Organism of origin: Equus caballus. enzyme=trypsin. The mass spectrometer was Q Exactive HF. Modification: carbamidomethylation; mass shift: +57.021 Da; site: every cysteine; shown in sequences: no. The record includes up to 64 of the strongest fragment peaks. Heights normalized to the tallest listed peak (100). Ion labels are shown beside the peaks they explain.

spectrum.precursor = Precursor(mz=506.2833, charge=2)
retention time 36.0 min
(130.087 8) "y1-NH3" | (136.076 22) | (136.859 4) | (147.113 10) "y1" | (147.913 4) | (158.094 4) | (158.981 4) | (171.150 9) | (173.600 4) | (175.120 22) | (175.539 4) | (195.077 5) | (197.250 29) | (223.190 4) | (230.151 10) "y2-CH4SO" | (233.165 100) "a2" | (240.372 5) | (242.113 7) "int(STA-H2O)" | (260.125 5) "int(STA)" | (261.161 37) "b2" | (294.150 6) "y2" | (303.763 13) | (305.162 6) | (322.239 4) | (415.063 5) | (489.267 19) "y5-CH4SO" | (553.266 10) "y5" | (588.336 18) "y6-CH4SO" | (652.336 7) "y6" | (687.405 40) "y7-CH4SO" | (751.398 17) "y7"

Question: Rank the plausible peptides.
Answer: FIVVSTAM(+15.99)K (confidence 99%)

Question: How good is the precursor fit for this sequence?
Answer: The m/z should be 506.2808 in theory, so the error is +4.9 ppm.

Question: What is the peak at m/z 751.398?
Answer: That's y7 at m/z 751.398, in other words the last 7 residues (VVSTAMK), charge 1+.

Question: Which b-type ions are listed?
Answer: b2.

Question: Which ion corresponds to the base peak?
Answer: The peak at m/z 233.165 belongs to a2, i.e. the first 2 residues (FI), charge 1+, minus CO.